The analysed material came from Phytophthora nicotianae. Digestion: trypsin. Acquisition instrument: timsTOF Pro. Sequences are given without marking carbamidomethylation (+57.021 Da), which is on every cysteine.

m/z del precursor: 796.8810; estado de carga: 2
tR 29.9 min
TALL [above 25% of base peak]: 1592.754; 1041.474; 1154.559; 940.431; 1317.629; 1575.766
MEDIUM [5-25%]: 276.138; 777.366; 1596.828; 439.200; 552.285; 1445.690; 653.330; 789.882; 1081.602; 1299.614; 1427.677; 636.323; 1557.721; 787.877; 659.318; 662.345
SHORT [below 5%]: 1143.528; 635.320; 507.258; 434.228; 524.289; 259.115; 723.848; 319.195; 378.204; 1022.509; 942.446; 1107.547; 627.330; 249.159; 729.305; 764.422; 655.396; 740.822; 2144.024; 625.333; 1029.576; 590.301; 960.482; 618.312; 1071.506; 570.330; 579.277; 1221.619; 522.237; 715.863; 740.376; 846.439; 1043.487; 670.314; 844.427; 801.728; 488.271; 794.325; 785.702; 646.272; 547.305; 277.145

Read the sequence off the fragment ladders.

The precursor's neutral mass is 1591.747 Da, given m/z 796.8810 and charge 2+.

From the C-terminus, the y series, with water plus one proton (19.018) as its origin:
y 319.195: +300.177 = residues not identified by this step
y 434.228: +115.033 = D
y 547.305: +113.077 = L/I
y 662.345: +115.040 = D
y 777.366: +115.021 = D
y 940.431: +163.065 = Y
y 1041.474: +101.043 = T
y 1154.559: +113.085 = L/I
y 1317.629: +163.070 = Y
y 1445.690: +128.061 = Q
Whole peptide (MH+) minus the last y ion: 147.06 = F

Reading the b ions from the N-terminus, with a proton (1.007) as the start:
b2 276.138: +275.131 = tentatively F + Q, or K + M(+15.99), order unknown
b3 439.200: +163.062 = Y
b4 552.285: +113.085 = L/I
b5 653.330: +101.045 = T

Putting the steps together: FQYLTYDDLD[300.177]. This is not a full sequence. I and L are not distinguished.

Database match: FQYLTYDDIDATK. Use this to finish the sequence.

300.177: ATK, 300.180 by calculation
Calculated mass 1591.741 Da; observed 1591.747 Da.

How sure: very high
Assigned peaks: 1592.754 (p), 1041.474 (y(9)), 1154.559 (y(10)), 940.431 (y(8)), 1317.629 (y(11)), 276.138 (b(2)), 777.366 (y(7)), 439.200 (b(3)), 552.285 (b(4)), 1445.690 (y(12)), 653.330 (b(5)), 1299.614 (y(11)-H2O), 1427.677 (y(12)-H2O), 787.877 (p-H2O(2+)), 659.318 (y(11)(2+)), 662.345 (y(6)), 635.320 (b(5)-H2O), 434.228 (y(4)), 524.289 (a(4)), 319.195 (y(3)), 378.204 (int. YLT), 547.305 (y(5))